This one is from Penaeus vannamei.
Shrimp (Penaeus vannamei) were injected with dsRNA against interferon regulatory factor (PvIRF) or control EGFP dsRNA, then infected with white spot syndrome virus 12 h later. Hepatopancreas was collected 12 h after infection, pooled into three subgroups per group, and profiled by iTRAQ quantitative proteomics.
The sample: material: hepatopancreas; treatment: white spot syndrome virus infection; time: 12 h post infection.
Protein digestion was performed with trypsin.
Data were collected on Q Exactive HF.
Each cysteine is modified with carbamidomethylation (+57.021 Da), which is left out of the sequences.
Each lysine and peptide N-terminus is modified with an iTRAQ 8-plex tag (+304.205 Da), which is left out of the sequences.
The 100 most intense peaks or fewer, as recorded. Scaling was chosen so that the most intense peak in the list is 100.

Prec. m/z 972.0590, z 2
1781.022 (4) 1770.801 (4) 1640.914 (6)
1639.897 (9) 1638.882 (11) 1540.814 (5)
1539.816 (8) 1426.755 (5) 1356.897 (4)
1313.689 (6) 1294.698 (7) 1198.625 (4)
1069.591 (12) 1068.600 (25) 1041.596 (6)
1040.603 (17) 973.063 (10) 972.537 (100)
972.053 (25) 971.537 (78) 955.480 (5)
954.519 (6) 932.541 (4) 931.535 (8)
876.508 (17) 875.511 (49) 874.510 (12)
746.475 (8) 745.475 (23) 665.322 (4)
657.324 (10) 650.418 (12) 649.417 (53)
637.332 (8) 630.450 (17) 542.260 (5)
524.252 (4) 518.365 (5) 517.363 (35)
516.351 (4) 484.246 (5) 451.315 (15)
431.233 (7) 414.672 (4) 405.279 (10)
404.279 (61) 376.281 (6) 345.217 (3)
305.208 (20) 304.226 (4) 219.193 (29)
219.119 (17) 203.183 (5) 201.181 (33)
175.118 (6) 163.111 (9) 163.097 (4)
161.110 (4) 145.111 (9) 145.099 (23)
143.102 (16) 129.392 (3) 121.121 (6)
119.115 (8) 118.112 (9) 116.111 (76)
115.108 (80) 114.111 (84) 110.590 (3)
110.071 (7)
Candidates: {"VLIDEGHPEPTK": "very high, 99%"}
Elemental formula: C73[13C]14H143N21[15N]2O26
Mass error: +2.5 ppm
Measured neutral mass: 1942.103 Da
Annotation: 451.315 y1 | 649.417 y3 | 875.511 y5 | 1198.625 y8 | 1313.689 y9 | 657.324 y9^2 | 1426.755 y10 | 1539.816 y11 | 404.279 b1 | 517.363 b2 | 630.450 b3 | 745.475 b4 | 874.510 b5 | 931.535 b6 | 1068.600 b7 | 1294.698 b9 | 376.281 a1 | 1040.603 a7 | 972.053 precursor^2 | 110.071 Imm-H | 114.111 tag reporter | 115.108 tag reporter | 116.111 tag reporter | 118.112 tag reporter | 119.115 tag reporter | 121.121 tag reporter | 405.279 b1+i | 518.365 b2+i | 650.418 y3+i | 746.475 b4+i | 876.508 y5+i | 932.541 b6+i | 1540.814 y11+i